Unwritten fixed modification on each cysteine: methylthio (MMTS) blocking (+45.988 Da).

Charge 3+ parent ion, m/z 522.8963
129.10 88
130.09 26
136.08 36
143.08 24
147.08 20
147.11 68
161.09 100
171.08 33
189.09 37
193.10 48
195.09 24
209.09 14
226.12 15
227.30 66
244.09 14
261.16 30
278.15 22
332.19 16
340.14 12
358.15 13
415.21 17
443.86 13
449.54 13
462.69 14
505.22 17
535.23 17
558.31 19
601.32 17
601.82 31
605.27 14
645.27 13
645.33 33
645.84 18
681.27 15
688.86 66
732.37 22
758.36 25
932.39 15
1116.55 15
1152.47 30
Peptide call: GYHGHEQDIDHMK (99%)
Precursor error: -0.7 ppm; Cleavages seen: 8 of 12; Peptide ends: one end was not made by the enzyme; Residues the ladder does not order: G1-Y2, G4-E6, I9-D10
Matched peaks:
129.10 88 y1-H2O
130.09 26 y1-NH3
136.08 36 immonium Y
143.08 24 unassigned
147.08 20 unassigned
147.11 68 y1
161.09 100 unassigned
171.08 33 unassigned
189.09 37 unassigned
193.10 48 a2
195.09 24 unassigned
209.09 14 unassigned
226.12 15 unassigned
227.30 66 unassigned
244.09 14 unassigned
261.16 30 unassigned
278.15 22 y2
332.19 16 unassigned
340.14 12 b3-H2O
358.15 13 b3
415.21 17 y3
443.86 13 unassigned
449.54 13 y11+++
462.69 14 b8++
505.22 17 unassigned
535.23 17 unassigned
558.31 19 unassigned
601.32 17 unassigned
601.82 31 unassigned
605.27 14 y10++
645.27 13 b11++
645.33 33 unassigned
645.84 18 unassigned
681.27 15 b6
688.86 66 unassigned
732.37 22 unassigned
758.36 25 y6
932.39 15 unassigned
1116.55 15 unassigned
1152.47 30 b10

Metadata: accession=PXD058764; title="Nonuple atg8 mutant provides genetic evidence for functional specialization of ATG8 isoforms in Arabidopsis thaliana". This sample is of Arabidopsis thaliana origin. The study tests whether the nine ATG8 isoforms of Arabidopsis thaliana have specialised functions, using a nonuple atg8 mutant complemented with single isoforms. Proximity labelling proteomics (TurboID fused to ATG8A or ATG8H, with TurboID alone as control) in seedlings under nitrogen starvation or control medium identifies isoform-specific interactors. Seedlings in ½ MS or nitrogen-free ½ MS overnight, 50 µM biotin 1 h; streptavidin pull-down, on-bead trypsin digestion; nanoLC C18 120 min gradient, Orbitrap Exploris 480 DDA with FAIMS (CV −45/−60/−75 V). Recorded for this sample: strain: Col-0; material: seedlings, 7-day-old; extract: streptavidin pull-down of biotinylated proteins, on-bead trypsin digest. The enzyme used for digestion was trypsin. Fragmentation was carried out by HCD, with Orbitrap Exploris 480 as the instrument.